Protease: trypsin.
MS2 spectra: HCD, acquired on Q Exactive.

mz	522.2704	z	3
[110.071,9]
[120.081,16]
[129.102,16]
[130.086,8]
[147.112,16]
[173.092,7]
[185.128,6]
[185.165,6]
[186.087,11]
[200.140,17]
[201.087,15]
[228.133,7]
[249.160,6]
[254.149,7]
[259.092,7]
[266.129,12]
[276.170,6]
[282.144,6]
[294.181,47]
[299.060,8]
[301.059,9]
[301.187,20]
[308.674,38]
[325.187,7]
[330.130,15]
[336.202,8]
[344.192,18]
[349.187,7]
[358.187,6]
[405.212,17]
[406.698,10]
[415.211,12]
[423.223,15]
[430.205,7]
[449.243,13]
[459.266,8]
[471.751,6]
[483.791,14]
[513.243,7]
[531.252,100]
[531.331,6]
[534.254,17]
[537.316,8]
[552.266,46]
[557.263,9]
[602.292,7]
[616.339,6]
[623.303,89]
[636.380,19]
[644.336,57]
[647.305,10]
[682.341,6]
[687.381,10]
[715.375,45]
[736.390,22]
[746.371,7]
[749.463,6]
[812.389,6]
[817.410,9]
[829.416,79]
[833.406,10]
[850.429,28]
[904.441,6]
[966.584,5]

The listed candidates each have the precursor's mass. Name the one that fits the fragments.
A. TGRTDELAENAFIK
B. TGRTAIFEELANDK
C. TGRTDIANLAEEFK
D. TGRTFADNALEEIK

The answer is C. Totals of matched b and y ions: 3 for A, 1 for B, 15 for C and 1 for D.

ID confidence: firm
Peak labels:
147.112,y1
294.181,y2
423.223,y3
552.266,y4
623.303,y5
736.390,y6
850.429,y7
531.252,b5
266.129,b5++
644.336,b6
715.375,b7
358.187,b7++
829.416,b8
415.211,b8++
471.751,b9++
129.102,y1-H2O
130.086,y1-NH3
276.170,y2-H2O
405.212,y3-H2O
534.254,y4-H2O
833.406,y7-NH3
904.441,y8-NH3
513.243,b5-H2O
349.187,b7-H2O++
812.389,b8-NH3
406.698,b8-NH3++
616.339,a6
687.381,a7
173.092,int AE-CO
185.128,int IA
186.087,int AN
200.140,int NL-CO
201.087,int AE
228.133,int NL
259.092,int EE
330.130,int AEE
430.205,int GRTD
120.081,immonium F
Another precursor seems to contribute: TPYLGDVAIVVHPGK (3+), giving y3 301.187, y5 537.316, y6 636.380, b6 647.305, b7 746.371, y7 749.463, b8 817.410